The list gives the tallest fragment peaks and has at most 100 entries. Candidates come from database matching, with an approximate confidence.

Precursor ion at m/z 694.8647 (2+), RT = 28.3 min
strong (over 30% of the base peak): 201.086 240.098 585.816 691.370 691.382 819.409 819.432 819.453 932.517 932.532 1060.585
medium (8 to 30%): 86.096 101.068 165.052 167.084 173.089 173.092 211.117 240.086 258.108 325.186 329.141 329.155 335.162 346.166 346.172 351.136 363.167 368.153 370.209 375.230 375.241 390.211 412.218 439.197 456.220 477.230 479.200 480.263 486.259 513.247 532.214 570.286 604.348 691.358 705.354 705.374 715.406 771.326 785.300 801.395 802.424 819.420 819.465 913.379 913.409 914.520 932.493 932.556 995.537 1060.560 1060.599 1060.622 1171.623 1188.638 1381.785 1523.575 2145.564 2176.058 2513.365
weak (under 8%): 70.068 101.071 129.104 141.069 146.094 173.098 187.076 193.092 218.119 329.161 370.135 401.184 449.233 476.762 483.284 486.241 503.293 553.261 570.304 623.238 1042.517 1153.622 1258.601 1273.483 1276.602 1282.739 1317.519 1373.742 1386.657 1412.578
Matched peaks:
L/I immonium 86.10
Q immonium 101.07
a2 173.09
b2 201.09
b3 329.14
internal-QQL 370.21
y3 375.23
b4-H2O 439.20
y4-NH3 486.26
y4 503.29
b5-NH3 553.26
b5 570.29
y10-H2O++ 585.82
y5 604.35
y6 691.37
y7 819.43
y8-H2O 914.52
y8 932.52
y9 1060.59
y10-NH3 1171.62
y10 1188.64
Call: AEQQLQSTQRSL
Chance of being right: 99%
PTMs: none | Chemical formula: C56H97N19O22 | Monoisotopic mass: 1387.7056 Da | Error: +6.7 ppm | Explained intensity: 37% | Backbone bonds with an ion: 8 of 11 | Source protein: TRAF3-interacting JNK-activating modulator (TRAF3IP3, Q9Y228) | Neutral mass: 1387.715 Da | Residues whose order the peaks leave open: A1-E2, R10-L12

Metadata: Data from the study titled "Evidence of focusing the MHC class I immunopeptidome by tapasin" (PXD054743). Sample: Homo sapiens. Non-denaturing cell lysis, MHC class I immunoaffinity purification with pan-HLA class I antibody W6/32, acid elution of peptides, fractionation into 9 peptide pools per line; DDA on a SCIEX TripleTOF 5600+. Experimental condition: strain: LCL 721.220; material: B-lymphoblast cell line; genotype: HLA-B*44:02 with tapasin; extract: MHC class I immunoaffinity purified peptides, acid eluted; fraction: 7. The workflow contained no protease digestion step. Source instrument: TripleTOF 5600.